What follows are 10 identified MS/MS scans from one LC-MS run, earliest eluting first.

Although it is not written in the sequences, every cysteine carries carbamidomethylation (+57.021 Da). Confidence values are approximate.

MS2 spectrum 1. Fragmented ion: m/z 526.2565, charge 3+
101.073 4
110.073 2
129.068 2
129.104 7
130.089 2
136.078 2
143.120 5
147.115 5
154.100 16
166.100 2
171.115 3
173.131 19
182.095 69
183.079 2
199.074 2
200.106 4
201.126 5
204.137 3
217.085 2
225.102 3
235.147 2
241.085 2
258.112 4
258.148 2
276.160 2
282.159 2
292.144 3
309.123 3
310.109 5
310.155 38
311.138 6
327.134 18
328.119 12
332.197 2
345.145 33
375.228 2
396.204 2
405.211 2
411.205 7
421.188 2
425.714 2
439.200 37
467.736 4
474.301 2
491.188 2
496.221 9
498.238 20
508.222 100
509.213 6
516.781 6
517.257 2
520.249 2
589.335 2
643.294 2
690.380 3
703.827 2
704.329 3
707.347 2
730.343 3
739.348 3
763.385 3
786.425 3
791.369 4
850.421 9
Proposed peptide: VASHM(ox)TPM(ox)TDVVEK 90%
Precursor error: +12.9 ppm; Cleavages seen: 9 of 13
What each peak is:
110.073  imm H
129.104  y1-H2O
130.089  y1-NH3
143.120  a2
147.115  y1
171.115  b2
258.148  b3
276.160  y2
375.228  y3
467.736  y8^2
474.301  y4
520.249  prec-H2O^3
643.294  b6
690.380  y6
703.827  y12^2
704.329  y12^2 M+1
707.347  y13-CH4SO^2
730.343  y13-H2O^2
739.348  y13^2

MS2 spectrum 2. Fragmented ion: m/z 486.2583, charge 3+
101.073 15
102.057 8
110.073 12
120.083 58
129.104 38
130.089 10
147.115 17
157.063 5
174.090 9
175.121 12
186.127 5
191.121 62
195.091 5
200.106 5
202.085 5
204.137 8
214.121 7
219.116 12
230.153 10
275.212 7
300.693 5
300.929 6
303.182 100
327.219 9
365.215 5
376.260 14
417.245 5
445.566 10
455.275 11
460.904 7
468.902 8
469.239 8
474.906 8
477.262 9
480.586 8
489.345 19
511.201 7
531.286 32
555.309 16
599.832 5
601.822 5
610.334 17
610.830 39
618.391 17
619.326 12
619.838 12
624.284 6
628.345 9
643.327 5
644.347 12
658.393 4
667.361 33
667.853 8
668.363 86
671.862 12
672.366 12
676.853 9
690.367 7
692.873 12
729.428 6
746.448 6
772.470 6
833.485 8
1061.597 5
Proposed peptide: NSGHDISQELTKK 99%
Precursor error: +14.6 ppm; Cleavages seen: 12 of 12
What each peak is:
101.073  imm Q
102.057  imm E
110.073  imm H
129.104  y1-H2O
130.089  y1-NH3
147.115  y1
174.090  a2
202.085  b2
275.212  y2
300.693  y5-H2O^2
365.215  y6-NH3^2
376.260  y3
417.245  y7^2
480.586  prec-NH3^3
489.345  y4
511.201  b5
599.832  y10^2
618.391  y5
624.284  b6
628.345  y11^2
671.862  y12^2
672.366  y12^2 M+1
729.428  y6-NH3
746.448  y6
833.485  y7
1061.597  y9

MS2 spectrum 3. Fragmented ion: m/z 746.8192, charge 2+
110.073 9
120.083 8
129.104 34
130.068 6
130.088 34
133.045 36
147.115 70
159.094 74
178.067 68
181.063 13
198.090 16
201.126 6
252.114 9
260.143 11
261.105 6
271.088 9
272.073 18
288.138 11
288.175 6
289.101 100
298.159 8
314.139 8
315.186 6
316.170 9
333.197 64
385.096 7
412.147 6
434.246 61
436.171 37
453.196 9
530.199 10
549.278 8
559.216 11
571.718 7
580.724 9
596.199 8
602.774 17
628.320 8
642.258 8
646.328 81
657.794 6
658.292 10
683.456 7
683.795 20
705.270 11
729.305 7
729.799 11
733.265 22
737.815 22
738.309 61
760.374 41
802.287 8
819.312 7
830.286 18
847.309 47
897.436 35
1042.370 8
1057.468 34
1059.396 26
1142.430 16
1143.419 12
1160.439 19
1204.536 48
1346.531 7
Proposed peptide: CQFCHNPDTWK 99%
Precursor error: +14.4 ppm; Cleavages seen: 9 of 10
What each peak is:
110.073  imm H
120.083  imm F
129.104  y1-H2O
130.088  y1-NH3
133.045  a1
147.115  y1
159.094  imm W
252.114  internal HN
260.143  internal TW-CO
261.105  a2
271.088  b2-H2O
272.073  b2-NH3
288.138  internal TW
289.101  b2
314.139  internal PDT
315.186  y2-H2O
316.170  y2-NH3
333.197  y2
412.147  internal CHN
434.246  y3
436.171  b3
530.199  b8^2
549.278  y4
559.216  internal FCHN
571.718  b9-H2O^2
580.724  b9^2
596.199  b4
602.774  y9^2
628.320  y5-H2O
646.328  y5
657.794  y10-H2O^2
658.292  y10-NH3^2
705.270  a5
733.265  b5
737.815  prec-H2O^2
738.309  prec-NH3^2
760.374  y6
819.312  a6
830.286  b6-NH3
847.309  b6
897.436  y7
1042.370  b8-NH3
1057.468  y8
1059.396  b8
1142.430  b9-H2O
1143.419  b9-NH3
1160.439  b9
1204.536  y9
1346.531  b10

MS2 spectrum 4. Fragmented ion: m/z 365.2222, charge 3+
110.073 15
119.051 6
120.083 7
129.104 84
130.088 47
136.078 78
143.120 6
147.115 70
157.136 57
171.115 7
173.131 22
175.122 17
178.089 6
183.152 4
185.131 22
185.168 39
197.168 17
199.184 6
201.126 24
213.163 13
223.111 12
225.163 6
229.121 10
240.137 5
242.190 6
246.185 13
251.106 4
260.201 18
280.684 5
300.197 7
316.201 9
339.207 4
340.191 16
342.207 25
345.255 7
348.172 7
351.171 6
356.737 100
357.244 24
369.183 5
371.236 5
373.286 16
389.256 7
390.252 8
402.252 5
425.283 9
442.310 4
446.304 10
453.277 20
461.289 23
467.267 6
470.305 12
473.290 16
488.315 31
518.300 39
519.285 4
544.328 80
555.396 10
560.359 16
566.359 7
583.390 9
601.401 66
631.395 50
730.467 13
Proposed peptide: YSLVAVASKR 99%
Precursor error: +14.3 ppm; Cleavages seen: 7 of 9
What each peak is:
136.078  imm Y
175.122  y1
223.111  a2
251.106  b2
280.684  y5^2
316.201  y6^2
390.252  y3
461.289  y4
560.359  y5
631.395  y6
730.467  y7

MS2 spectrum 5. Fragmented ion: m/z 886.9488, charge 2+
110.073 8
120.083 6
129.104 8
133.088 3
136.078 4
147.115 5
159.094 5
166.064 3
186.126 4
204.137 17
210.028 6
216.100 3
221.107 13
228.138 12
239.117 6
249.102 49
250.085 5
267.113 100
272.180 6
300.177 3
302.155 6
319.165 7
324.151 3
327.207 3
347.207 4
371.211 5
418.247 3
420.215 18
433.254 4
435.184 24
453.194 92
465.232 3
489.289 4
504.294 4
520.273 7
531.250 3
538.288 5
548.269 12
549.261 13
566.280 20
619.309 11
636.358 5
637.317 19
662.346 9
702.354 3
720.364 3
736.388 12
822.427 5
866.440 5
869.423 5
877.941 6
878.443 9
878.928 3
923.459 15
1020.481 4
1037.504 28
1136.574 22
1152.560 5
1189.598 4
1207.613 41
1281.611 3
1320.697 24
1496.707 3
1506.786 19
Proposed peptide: EHWIAVNGGFLETDGK 99%
Precursor error: +17.0 ppm; Cleavages seen: 14 of 15
What each peak is:
110.073  imm H
120.083  imm F
129.104  y1-H2O
147.115  y1
159.094  imm W
186.126  y2-H2O
204.137  y2
239.117  a2
249.102  b2-H2O
267.113  b2
272.180  internal WI-CO
300.177  internal WI
319.165  y3
324.151  internal HW
371.211  internal WIA
420.215  y4
435.184  b3-H2O
453.194  b3
531.250  y5-H2O
538.288  a4
548.269  b4-H2O
549.261  y5
566.280  b4
619.309  b5-H2O
637.317  b5
662.346  y6
736.388  b6
822.427  y15^2
866.440  y8
877.941  prec-H2O^2
878.443  prec-H2O^2 M+1
923.459  y9
1020.481  y10-NH3
1037.504  y10
1136.574  y11
1189.598  y12-H2O
1207.613  y12
1320.697  y13
1506.786  y14

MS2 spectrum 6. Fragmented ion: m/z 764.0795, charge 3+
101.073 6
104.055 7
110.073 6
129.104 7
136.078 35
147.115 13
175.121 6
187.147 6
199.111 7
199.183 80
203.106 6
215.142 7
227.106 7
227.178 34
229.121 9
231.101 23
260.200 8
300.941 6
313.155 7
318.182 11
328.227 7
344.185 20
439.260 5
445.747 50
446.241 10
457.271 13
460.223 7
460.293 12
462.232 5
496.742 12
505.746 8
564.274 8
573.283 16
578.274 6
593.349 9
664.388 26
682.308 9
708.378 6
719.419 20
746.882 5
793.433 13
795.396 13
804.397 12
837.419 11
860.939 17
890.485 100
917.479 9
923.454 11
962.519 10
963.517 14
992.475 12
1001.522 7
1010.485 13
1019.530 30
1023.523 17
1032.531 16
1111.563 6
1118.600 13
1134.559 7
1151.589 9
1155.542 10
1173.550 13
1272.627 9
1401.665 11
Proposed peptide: IITEIIDNNLQSVEDFKNGK 99%
Precursor error: +13.7 ppm; Cleavages seen: 13 of 19
What each peak is:
101.073  imm Q
129.104  y1-H2O
147.115  y1
199.183  a2
227.178  b2
318.182  y3
328.227  b3
344.185  internal ITE
439.260  b4-H2O
457.271  b4
593.349  y5
708.378  y6
746.882  y13^2
795.396  y14-H2O^2
804.397  y14^2
837.419  y7
860.939  y15^2
917.479  y16^2
1023.523  y9
1032.531  y18^2
1134.559  y10-NH3
1151.589  y10
Probably co-isolated: MGDIGHAIQSYVEPEGFSVVR/3 at m/z 764.38, with y1 175.121, y4 460.293, y6 664.388, b7 682.308, y7 793.433, y8 890.485, b9 923.454, b10 1010.485, y9 1019.530, y10 1118.600, b11 1173.550, b12 1272.627, b13 1401.665

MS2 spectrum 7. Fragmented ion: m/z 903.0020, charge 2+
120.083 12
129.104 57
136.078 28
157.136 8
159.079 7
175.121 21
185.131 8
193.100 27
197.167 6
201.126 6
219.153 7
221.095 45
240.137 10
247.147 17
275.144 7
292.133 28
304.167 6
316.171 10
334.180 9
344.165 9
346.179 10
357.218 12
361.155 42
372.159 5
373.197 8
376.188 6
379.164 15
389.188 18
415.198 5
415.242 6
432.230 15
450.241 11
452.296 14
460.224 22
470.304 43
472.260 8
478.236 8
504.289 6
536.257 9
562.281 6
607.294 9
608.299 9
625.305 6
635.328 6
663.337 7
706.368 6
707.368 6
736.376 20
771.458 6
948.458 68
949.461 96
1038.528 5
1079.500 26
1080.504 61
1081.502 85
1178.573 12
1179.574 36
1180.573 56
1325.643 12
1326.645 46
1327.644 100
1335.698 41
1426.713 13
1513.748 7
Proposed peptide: DLKLPSLFVETSVNDK 90%
Precursor error: +15.3 ppm; Cleavages seen: 5 of 15
What each peak is:
120.083  imm F
129.104  y1-H2O
201.126  a2
357.218  b3
376.188  y3
452.296  b4-H2O
470.304  b4
663.337  y6
1038.528  y9
1335.698  y12
Probably co-isolated: GYASVFVMPDTMSIER/2 at m/z 901.94, with y1 175.121, b2 221.095, b3 292.133, y2 304.167, b4 379.164, b5 478.236, b6 625.305, y5 635.328, y6 736.376, y8 948.458, y9 1079.500, y10 1178.573, y11 1325.643

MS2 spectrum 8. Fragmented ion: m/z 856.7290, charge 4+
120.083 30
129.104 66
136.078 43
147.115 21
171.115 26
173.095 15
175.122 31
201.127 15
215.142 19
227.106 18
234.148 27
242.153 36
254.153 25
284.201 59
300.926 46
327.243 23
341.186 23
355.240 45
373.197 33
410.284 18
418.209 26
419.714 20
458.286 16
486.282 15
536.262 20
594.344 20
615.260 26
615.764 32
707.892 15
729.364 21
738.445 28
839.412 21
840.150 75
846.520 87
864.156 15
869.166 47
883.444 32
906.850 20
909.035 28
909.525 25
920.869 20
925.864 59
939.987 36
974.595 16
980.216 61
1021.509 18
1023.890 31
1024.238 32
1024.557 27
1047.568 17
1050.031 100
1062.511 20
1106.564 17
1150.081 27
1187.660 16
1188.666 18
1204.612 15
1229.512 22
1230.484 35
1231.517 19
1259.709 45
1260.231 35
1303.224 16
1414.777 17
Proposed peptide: LGIAMYGLSPSM(ox)EIKPMLPYQLKPALALFSK 85%; LGIAMYGLSPSMEIKPM(ox)LPYQLKPALALFSK 5%
Too few site-determining ions to place the modification firmly.
Precursor error: +13.1 ppm; Cleavages seen: 13 of 30
What each peak is for the leading candidate:
120.083  imm F
129.104  y1-H2O
136.078  imm Y
147.115  y1
171.115  b2
234.148  y2
242.153  internal GIA
284.201  b3
327.243  a4
355.240  b4
373.197  internal GIAM
410.284  internal LKPA
458.286  a5
486.282  b5
738.445  y13^2
840.150  y22^3
846.520  y8
906.850  y24^3
909.035  y16^2
925.864  y25^3
980.216  y26^3
1023.890  y27^3
1047.568  y28^3
1259.709  y22^2
1303.224  y23^2

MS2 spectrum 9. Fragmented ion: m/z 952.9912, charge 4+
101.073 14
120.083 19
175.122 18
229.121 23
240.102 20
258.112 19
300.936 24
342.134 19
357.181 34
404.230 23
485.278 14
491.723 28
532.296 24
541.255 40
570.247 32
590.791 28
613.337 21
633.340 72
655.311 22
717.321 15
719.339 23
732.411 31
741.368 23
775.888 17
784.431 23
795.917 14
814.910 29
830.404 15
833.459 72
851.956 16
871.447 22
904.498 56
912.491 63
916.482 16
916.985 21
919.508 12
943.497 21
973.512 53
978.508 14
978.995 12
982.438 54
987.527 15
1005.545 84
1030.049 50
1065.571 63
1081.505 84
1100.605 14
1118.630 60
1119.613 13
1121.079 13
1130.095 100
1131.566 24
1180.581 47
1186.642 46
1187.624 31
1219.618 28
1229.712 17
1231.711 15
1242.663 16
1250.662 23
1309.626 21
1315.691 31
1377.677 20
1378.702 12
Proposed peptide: ALHGQASDSDVVEQLEAINEIIVSATAEKETQQER 90%
Precursor error: +15.6 ppm; Cleavages seen: 14 of 34
What each peak is:
101.073  imm Q
175.122  y1
229.121  internal VE
240.102  internal EQ-H2O
258.112  internal EQ
357.181  internal VEQ
491.723  b10^2
541.255  b11^2
590.791  b12^2
655.311  b13^2
719.339  b14^2
775.888  b15^2
851.956  y15^2
916.482  y16^2
916.985  y16^2 M+1
973.512  y17^2
982.438  b10
1030.049  y18^2
1065.571  y19^2
1081.505  b11
1121.079  y20-H2O^2
1130.095  y20^2
1180.581  b12
1186.642  y21^2
1219.618  y10
1250.662  y22^2
1309.626  b13
1377.677  y12

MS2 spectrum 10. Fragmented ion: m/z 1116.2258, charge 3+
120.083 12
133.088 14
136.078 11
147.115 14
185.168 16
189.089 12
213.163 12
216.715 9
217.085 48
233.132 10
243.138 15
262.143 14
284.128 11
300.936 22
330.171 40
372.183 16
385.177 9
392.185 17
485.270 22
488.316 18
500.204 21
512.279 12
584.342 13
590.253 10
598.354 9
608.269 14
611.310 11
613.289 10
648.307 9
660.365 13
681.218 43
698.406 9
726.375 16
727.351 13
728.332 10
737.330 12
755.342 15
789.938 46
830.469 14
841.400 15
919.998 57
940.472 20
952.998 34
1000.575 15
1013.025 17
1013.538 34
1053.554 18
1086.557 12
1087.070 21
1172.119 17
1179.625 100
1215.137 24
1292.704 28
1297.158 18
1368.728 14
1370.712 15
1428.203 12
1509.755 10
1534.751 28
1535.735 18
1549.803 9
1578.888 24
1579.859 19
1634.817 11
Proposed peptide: SEIYDFYSLGFGEPYPISGSHGLGIGDLLDK 90%
Precursor error: +14.2 ppm; Cleavages seen: 16 of 30
What each peak is:
120.083  imm F
136.078  imm Y
147.115  y1
189.089  a2
217.085  b2
262.143  y2
284.128  internal GEP
330.171  b3
392.185  internal IYD
488.316  y4
590.253  b5-H2O
608.269  b5
660.365  y6
737.330  b6-H2O
755.342  b6
789.938  y16^2
830.469  y8
919.998  y18^2
1000.575  y10
1013.025  y20^2
1086.557  y21^2
1215.137  y24^2
1368.728  y14

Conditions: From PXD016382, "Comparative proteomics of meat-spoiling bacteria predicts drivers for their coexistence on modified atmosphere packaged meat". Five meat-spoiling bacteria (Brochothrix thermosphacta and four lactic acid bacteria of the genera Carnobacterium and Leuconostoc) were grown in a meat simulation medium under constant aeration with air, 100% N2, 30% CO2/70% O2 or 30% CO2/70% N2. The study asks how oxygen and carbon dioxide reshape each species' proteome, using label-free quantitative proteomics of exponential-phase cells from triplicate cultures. Recorded for this sample: material: bacterial cells; medium: meat simulation medium; time: exponential growth phase. Peptides were generated by digestion with trypsin. Mass spectrometer: Q Exactive HF-X. Fragmentation method: HCD.